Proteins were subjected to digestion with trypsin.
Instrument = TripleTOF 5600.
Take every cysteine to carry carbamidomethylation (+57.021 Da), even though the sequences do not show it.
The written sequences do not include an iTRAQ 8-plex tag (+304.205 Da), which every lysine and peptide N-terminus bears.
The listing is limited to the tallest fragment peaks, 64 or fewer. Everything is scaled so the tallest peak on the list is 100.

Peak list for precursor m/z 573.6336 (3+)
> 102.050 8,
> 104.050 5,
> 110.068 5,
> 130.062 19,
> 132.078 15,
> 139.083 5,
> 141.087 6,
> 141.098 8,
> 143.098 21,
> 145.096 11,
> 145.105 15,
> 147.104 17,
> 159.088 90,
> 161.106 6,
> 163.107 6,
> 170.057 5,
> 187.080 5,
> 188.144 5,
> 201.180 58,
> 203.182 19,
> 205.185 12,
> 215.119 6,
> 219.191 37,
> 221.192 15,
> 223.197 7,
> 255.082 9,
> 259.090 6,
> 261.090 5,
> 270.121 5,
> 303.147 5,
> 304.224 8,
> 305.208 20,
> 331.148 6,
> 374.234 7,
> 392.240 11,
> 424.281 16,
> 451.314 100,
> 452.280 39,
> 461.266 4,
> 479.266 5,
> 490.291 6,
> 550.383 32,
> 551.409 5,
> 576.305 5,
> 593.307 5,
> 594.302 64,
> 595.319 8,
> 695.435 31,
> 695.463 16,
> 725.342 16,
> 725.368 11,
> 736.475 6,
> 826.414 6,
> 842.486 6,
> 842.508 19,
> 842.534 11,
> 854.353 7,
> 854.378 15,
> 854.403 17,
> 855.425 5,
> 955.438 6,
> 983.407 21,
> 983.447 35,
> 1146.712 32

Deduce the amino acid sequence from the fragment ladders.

Precursor (3+) at m/z 573.6336: neutral mass 1717.879 Da.

Stepping through the y ions from the C-terminus, beginning from water plus a proton (19.018):
y1 451.314: +432.296 = K(+304.21)
y2 550.383: +99.069 = V
y3 736.475: +186.092 = W
What remains between the final y ion and the whole peptide (MH+)? 982.41 = a gap (residues unknown)

b ladder from the N-terminus, baseline proton = 1.007:
b1 392.240: +391.233 = S with the terminal +304.21
b3 594.302: +202.062 = possibly A + M, or D + S (order not shown)
b4 725.342: +131.040 = M
b5 854.378: +129.036 = E

Joining the ladders at b 854.378 and y 736.475: 129.04 = E

Result: S[202.062 Da]MEEWVK, incomplete where a mass is shown.

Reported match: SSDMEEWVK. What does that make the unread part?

- SD: calculated 202.059, observed 202.062
The peptide's calculated mass is 1717.881 Da.

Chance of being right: 99%
Peak identities: 104.05 (imm. M) | 392.24 (b1) | 451.31 (y1) | 461.27 (b2-18) | 550.38 (y2) | 594.30 (b3) | 725.34 (b4) | 736.48 (y3) | 854.38 (b5) | 983.45 (b6)